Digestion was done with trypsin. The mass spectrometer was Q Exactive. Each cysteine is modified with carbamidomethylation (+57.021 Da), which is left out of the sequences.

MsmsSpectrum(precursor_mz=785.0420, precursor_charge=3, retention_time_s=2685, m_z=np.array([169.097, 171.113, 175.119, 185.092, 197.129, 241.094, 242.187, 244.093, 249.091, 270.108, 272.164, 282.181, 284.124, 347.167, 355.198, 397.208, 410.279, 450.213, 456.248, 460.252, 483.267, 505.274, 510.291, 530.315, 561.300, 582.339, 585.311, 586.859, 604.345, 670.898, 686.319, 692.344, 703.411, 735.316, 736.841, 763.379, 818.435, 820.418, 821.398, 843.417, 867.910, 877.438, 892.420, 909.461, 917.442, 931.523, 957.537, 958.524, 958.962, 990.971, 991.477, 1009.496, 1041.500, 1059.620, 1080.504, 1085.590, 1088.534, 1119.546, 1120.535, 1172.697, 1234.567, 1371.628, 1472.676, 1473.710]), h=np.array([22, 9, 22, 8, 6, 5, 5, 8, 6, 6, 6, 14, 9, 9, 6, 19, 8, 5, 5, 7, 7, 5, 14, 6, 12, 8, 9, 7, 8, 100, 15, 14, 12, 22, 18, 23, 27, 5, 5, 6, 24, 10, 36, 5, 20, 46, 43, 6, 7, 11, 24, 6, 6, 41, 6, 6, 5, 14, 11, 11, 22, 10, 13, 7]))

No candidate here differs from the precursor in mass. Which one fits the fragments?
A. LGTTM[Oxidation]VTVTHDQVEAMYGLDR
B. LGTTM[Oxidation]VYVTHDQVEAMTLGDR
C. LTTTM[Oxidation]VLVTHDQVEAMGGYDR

LGTTM[Oxidation]VYVTHDQVEAMTLGDR, listed as B.

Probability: 0.99
Fragment assignments:
b2	171.113
y1	175.119
b3	272.164
y3	347.167
b4-H2O	355.198
b5-CH4SO	456.248
y4	460.252
y5	561.300
y12++	686.319
y6	692.344
y13++	736.841
y7	763.379
y15++	867.910
y8	892.420
y16++	917.442
y17-CH4SO++	958.962
y17++	990.971
y9	991.477
y18++	1041.500
b10	1119.546
y20++	1120.535
b11	1234.567
y12	1371.628
y13	1472.676
Probably co-isolated: LDPAIKLDVVTGTAR [z=2] - b4 397.208, y5 505.274, b5 510.291, y6 604.345, y7 703.411, y8 818.435, y9 931.523, y10 1059.620, y11 1172.697